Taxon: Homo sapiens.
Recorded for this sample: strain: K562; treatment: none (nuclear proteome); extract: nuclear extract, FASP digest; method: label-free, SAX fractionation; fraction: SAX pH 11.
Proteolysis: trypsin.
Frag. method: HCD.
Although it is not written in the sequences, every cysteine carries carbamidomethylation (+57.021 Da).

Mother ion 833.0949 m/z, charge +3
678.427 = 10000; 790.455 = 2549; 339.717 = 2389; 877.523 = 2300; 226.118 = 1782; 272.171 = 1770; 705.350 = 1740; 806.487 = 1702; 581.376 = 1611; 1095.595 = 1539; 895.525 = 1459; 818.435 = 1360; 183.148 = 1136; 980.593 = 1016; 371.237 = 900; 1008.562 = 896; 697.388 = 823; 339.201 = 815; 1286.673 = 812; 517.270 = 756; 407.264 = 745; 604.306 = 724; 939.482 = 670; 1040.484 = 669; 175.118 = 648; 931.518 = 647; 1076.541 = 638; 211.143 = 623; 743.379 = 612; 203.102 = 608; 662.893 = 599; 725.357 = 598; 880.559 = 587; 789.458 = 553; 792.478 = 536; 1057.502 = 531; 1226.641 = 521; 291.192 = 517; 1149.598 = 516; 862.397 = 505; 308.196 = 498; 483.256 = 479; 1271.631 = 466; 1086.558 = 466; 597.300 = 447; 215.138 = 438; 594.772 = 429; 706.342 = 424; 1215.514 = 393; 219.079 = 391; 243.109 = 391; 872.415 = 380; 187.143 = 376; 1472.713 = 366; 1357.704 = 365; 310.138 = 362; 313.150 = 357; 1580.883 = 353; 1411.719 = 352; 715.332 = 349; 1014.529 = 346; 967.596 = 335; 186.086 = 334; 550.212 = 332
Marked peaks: 175.118 y1; 183.148 internal PI-CO; 186.086 internal GQ; 187.143 a2; 211.143 internal PI; 215.138 b2; 219.079 internal MS; 226.118 internal PQ; 243.109 internal NQ; 272.171 y2; 291.192 y5++; 308.196 internal PPI; 313.150 internal PQS; 339.717 y6++; 371.237 y3; 407.264 internal PPIV; 483.256 internal PQSGL; 581.376 y5; 597.300 internal PQSGLN; 678.427 y6; 697.388 b7; 789.458 y7-NH3; 806.487 y7; 877.523 y8; 939.482 b9; 1008.562 y9; 1086.558 b10; 1095.595 y10; 1226.641 y11; 1271.631 b12; 1411.719 y13
Peptide matches: {"ITPQSGLNQFGQMSMAQPPIVPR": "99%"}
Bonds covered: 14 of 22; Order not shown by the fragments: I1-T2, P3-L7, N8-Q9, G11-Q12, P19-I20